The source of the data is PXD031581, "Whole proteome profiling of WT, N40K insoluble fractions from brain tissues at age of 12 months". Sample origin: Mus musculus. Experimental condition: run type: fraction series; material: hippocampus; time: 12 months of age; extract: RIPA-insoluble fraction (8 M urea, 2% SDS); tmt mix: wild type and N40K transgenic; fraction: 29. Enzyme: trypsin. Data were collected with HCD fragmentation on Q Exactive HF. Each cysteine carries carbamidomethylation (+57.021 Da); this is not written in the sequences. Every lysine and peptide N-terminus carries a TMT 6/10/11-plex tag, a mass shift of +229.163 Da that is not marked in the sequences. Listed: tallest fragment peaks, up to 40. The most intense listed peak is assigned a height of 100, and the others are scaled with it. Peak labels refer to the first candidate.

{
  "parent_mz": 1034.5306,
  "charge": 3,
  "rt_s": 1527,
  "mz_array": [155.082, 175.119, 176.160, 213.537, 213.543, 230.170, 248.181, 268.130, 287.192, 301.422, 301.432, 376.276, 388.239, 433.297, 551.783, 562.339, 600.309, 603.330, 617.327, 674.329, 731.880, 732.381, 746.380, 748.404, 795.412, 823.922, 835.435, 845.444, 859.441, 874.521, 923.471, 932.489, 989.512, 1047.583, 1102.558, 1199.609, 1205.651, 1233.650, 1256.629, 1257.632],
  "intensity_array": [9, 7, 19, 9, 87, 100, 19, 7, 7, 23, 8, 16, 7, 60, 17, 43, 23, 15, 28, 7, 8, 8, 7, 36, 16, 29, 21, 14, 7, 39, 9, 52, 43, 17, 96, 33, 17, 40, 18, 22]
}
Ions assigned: no ion series assigned
Candidate sequences: unknown
Neutral mass: 3100.570 Da